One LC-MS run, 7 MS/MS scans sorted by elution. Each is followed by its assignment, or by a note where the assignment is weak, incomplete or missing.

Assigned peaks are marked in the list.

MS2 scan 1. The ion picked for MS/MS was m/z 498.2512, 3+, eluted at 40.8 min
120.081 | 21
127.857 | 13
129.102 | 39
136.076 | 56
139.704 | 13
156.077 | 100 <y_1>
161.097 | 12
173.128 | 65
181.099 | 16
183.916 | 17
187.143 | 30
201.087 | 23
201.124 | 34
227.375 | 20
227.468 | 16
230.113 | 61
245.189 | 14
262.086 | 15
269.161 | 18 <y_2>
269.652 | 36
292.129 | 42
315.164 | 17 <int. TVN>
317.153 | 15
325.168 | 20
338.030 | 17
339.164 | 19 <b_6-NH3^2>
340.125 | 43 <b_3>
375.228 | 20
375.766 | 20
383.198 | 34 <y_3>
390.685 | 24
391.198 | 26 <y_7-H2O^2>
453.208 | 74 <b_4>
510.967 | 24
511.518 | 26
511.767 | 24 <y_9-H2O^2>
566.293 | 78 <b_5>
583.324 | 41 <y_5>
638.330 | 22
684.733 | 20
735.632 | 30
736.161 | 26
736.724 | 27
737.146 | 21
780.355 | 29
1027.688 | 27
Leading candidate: SDHLIQTDTVNLH [99%]
Precursor mass error: +0.0 ppm | Intensity explained: 34% | Organism: Homo sapiens | Neutral mass: 1491.732 Da | Stretches of unproven order: S1-H3, Q6-D8, T9-V10

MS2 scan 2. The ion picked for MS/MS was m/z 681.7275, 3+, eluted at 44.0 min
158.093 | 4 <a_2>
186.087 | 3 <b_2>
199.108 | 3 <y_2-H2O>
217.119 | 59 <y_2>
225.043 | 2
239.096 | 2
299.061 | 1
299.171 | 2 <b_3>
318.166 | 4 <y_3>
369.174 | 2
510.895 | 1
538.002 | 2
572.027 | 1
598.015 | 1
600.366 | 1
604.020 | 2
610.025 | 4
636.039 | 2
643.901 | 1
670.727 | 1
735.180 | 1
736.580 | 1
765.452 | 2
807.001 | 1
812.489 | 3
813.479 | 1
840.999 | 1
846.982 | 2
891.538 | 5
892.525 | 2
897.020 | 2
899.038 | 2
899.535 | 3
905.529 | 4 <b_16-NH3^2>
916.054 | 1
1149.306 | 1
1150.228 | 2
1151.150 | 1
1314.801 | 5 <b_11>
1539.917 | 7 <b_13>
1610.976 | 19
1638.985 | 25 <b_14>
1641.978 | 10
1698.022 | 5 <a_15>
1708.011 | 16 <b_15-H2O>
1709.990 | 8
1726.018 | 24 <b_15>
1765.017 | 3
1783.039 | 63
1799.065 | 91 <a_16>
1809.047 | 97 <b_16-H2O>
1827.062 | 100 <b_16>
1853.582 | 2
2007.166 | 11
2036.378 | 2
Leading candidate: NALIVRYTRKVPQVSTPT [90%]
Precursor mass error: -1.5 ppm | Intensity explained: 72% | Organism: Bos taurus | Neutral mass: 2042.161 Da | Stretches of unproven order: N1-A2, I4-V11, P12-Q13, P17-T18

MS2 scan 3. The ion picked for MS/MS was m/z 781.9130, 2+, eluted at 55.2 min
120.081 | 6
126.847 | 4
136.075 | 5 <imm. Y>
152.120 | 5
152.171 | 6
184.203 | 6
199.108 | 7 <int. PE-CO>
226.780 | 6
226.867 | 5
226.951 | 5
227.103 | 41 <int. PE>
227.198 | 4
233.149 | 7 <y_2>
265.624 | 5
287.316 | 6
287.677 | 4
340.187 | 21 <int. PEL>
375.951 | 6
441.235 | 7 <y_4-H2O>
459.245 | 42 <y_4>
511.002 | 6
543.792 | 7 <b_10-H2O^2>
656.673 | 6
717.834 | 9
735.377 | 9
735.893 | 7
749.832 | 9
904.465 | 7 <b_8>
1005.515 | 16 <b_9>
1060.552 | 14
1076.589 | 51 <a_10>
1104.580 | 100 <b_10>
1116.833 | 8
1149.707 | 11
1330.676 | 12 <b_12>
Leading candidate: GSQQYRALTVPELT [90%]
Precursor mass error: +0.9 ppm | Intensity explained: 69% | Neutral mass: 1561.811 Da | Stretches of unproven order: G1-L8, P11-E12, L13-T14

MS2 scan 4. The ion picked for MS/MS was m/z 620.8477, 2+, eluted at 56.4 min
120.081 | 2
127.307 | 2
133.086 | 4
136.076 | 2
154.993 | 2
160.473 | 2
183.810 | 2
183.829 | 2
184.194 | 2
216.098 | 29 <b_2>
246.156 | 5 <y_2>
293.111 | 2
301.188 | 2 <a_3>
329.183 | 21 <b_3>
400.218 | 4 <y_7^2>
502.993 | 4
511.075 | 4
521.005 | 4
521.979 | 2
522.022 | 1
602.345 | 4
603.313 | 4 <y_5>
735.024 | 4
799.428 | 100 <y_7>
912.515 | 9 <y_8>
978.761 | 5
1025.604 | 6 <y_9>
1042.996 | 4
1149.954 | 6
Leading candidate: TNIIPVLEDAR [45%]; else TNIIPVIEDAR [45%]
Mass alone cannot separate the I and L versions.
Neutral mass: 1239.681 Da

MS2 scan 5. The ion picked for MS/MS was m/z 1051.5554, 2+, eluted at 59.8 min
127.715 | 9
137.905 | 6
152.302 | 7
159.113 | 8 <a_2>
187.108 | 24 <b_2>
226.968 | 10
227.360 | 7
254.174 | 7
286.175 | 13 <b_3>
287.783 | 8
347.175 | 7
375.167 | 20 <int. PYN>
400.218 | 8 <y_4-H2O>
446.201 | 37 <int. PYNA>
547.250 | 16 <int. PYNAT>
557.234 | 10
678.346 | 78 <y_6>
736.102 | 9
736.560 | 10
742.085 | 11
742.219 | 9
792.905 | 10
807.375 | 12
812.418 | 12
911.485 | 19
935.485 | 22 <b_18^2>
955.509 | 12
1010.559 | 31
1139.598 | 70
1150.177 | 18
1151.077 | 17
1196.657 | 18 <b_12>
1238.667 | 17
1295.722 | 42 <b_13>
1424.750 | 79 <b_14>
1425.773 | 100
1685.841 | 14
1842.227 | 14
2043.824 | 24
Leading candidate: SVVPSPKVSDTVVEPYNATL [90%]
Precursor mass error: +0.9 ppm | Intensity explained: 43% | Neutral mass: 2101.096 Da | Stretches of unproven order: S1-V2, P4-V12, P15-A18, T19-L20

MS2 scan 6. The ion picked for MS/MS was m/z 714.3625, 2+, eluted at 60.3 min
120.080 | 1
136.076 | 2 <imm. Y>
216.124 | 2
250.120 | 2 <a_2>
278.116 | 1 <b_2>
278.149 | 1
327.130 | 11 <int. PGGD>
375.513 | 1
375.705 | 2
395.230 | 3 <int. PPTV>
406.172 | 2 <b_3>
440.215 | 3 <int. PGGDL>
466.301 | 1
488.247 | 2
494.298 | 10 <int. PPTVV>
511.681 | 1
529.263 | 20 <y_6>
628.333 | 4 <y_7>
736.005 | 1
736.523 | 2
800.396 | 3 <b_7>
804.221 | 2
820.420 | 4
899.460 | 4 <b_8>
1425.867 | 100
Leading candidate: NYQPPTVVPGGDLA [90%]
Precursor mass error: +0.8 ppm | Intensity explained: 35% | Neutral mass: 1426.710 Da | Stretches of unproven order: N1-Y2, P4-V7, P9-A14

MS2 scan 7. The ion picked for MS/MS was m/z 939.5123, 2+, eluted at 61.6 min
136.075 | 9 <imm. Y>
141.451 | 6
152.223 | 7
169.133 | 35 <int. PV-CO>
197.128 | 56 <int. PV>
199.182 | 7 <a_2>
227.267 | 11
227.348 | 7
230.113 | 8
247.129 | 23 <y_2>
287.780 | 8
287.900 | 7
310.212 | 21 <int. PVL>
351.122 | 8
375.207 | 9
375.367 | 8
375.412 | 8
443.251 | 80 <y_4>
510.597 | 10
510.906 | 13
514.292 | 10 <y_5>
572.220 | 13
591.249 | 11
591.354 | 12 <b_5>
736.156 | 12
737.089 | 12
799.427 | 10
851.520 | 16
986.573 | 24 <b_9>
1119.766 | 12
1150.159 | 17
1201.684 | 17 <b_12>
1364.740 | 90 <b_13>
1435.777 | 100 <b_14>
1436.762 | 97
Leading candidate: IILNHPGQISAGYAPVLD [90%]
Precursor mass error: +2.8 ppm | Intensity explained: 61% | Neutral mass: 1877.010 Da | Stretches of unproven order: I1-H5, P6-I9, S10-G12, P15-V16, L17-D18

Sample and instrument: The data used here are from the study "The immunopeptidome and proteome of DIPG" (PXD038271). Sample species: Homo sapiens. Immunopeptidomics of patient-derived diffuse intrinsic pontine glioma (DIPG) cell lines to find HLA class I-presented peptide targets for immunotherapy. Four HLA-A*02:01-positive cell lines were lysed and HLA complexes captured sequentially, first with the anti-HLA-A2 antibody BB7.2, then with the pan class I antibody W6/32, giving one run per antibody per line. Sample details: strain: SU-DIPG38; material: cultured cells; health: diffuse intrinsic pontine glioma; medium: tumor stem medium; extract: HLA-A2 peptide pull-down (BB7.2); method: Q Exactive Plus, nanoLC-MS/MS DDA. A protease was not used on the sample before the peptides were measured.